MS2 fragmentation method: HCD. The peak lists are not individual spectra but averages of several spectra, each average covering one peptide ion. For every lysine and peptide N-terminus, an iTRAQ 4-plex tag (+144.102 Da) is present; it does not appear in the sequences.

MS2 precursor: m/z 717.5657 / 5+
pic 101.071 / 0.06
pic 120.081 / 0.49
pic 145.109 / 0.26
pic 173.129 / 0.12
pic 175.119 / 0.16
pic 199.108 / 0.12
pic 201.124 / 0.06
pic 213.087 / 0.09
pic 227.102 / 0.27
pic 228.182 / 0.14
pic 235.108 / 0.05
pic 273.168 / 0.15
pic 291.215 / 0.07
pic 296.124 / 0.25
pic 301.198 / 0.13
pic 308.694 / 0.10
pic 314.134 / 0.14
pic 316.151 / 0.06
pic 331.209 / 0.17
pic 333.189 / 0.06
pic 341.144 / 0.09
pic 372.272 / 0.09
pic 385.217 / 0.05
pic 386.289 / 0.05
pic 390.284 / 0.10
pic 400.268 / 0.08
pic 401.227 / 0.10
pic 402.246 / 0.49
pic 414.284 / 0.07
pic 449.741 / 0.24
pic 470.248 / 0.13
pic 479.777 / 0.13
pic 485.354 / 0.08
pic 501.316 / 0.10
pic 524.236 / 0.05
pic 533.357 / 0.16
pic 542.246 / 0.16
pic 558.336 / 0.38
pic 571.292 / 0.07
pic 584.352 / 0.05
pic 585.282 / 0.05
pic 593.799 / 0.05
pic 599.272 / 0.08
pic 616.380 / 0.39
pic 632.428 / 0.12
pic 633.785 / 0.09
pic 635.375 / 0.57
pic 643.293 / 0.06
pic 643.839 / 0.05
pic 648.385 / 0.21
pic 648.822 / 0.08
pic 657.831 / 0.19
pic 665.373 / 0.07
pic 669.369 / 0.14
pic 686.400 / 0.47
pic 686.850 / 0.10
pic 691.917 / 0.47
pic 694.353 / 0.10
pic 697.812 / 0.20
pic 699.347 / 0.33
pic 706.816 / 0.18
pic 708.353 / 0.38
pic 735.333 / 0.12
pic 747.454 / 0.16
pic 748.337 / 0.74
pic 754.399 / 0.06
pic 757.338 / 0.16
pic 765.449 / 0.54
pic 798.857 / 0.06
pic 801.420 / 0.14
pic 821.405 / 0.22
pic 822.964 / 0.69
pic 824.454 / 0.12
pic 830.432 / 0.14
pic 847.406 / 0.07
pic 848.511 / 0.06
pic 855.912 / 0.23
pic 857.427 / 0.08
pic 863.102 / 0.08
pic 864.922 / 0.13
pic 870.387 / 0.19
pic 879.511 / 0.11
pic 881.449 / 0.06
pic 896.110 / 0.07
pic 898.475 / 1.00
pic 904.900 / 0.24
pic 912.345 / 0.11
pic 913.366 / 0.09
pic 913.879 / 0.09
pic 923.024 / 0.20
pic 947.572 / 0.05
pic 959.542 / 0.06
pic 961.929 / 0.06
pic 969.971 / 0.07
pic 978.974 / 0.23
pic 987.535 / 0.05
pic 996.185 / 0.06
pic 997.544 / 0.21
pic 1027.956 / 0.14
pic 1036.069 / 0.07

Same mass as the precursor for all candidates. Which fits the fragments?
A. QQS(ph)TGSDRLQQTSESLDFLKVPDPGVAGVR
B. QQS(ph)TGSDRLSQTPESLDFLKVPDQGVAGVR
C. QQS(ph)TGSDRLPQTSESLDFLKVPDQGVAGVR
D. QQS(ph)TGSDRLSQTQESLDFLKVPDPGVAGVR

B
For the b and y ions, the match counts are 9 for A, 27 for B, 25 for C and 12 for D.

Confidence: 0.85
Close rivals: QQST(ph)GSDRLSQTPESLDFLKVPDQGVAGVR 0.10; QQSTGS(ph)DRLSQTPESLDFLKVPDQGVAGVR 0.05
Interpreted peaks for the first candidate: 101.071 is immonium Q, 120.081 is immonium F, 145.109 is tag ion, 173.129 is int. LS-CO, 175.119 is y1, 199.108 is int. TP, 201.124 is int. LS, 213.087 is int. PD, 227.102 is int. PE, 273.168 is b1, 296.124 is int. PES-H2O, 314.134 is int. PES, 316.151 is int. SLD, 331.209 is y3, 341.144 is int. PDQ, 372.272 is int. KV, 385.217 is y4-NH3, 386.289 is int. LK, 401.227 is b2, 402.246 is y4, 449.741 is y9++, 470.248 is b3-H3PO4, 485.354 is int. LKV, 501.316 is y5, 533.357 is int. FLK, 542.246 is int. PESLD, 558.336 is y6, 571.292 is b4-H3PO4, 584.352 is int. KVPD, 593.799 is b10-H3PO4++, 599.272 is b9++, 632.428 is int. FLKV, 633.785 is b10-H2O++, 635.375 is y11++, 648.385 is int. DFLK, 657.831 is b11-H3PO4++, 669.369 is y7-NH3, 686.400 is y7, 691.917 is y12++, 697.812 is b11-H2O++, 706.816 is b11++, 708.353 is b12-H3PO4++, 748.337 is b12-H2O++, 757.338 is b12++, 765.449 is y13++, 801.420 is y8, 821.405 is b14-H3PO4++, 822.964 is y14++, 863.102 is b20+++, 864.922 is b15-H3PO4++, 870.387 is b14++, 879.511 is y15++, 881.449 is y9-NH3, 896.110 is b21+++, 898.475 is y9, 904.900 is b15-H2O++, 923.024 is y16++, 961.929 is b16-NH3++, 978.974 is b17-H3PO4++, 987.535 is y17++, 997.544 is y10, 1027.956 is b17++, 1036.069 is y18++